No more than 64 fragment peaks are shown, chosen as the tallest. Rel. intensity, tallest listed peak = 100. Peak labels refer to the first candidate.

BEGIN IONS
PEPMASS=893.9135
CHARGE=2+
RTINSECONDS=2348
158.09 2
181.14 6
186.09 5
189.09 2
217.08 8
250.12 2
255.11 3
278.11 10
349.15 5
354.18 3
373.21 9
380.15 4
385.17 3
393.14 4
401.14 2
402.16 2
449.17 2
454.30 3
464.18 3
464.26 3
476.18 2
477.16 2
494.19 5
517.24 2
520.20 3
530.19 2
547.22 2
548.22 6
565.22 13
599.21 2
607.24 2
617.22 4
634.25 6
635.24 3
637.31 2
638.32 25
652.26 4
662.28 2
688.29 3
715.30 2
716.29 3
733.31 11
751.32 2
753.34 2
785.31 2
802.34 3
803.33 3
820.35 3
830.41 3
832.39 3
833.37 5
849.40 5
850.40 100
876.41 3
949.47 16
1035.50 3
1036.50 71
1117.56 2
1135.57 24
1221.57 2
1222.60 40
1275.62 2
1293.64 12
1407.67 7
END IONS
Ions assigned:
158.09: internal NA-CO
181.14: y_1
186.09: internal NA
189.09: a_2
217.08: b_2
250.12: internal YN-CO
278.11: internal YN
349.15: internal YNA
373.21: internal SVSV
380.15: b_3
393.14: internal DYN
464.18: internal DYNA
464.26: y_4
476.18: b_4-H2O
494.19: b_4
565.22: b_5
634.25: b_6-H2O
638.32: y_6
652.26: b_6
733.31: b_7-H2O
751.32: b_7
753.34: y_7
820.35: b_8-H2O
832.39: y_8-H2O
833.37: y_8-NH3
850.40: y_8
949.47: y_9
1036.50: y_10
1117.56: y_11-H2O
1135.57: y_11
1222.60: y_12
1275.62: y_13-H2O
1293.64: y_13
1407.67: y_14
Match: TDYNASVSVPDSSGPER(+6.02)
Confidence: 0.99
Close rivals: none close
PTMs: a heavy SILAC label on R17 | Chemical formula: C67[13C]6H113N21O31 | Calculated monoisotopic mass: 1785.8113 Da | Precursor error: +0.7 ppm | Matched intensity: 84% | Backbone bonds with an ion: 12 of 16 | Protein: Heterogeneous nuclear ribonucleoprotein K (HNRNPK, P61978) | Protein's organism: Homo sapiens | Precursor neutral mass: 1785.812 Da

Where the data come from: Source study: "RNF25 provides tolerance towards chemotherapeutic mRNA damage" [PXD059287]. The material is from Homo sapiens. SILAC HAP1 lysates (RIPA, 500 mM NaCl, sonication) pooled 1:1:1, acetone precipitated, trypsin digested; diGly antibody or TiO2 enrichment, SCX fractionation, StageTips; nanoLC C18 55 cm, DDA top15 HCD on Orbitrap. Proteins were subjected to digestion with trypsin. The measurements used Q Exactive Plus as the mass spectrometer and HCD for fragmentation.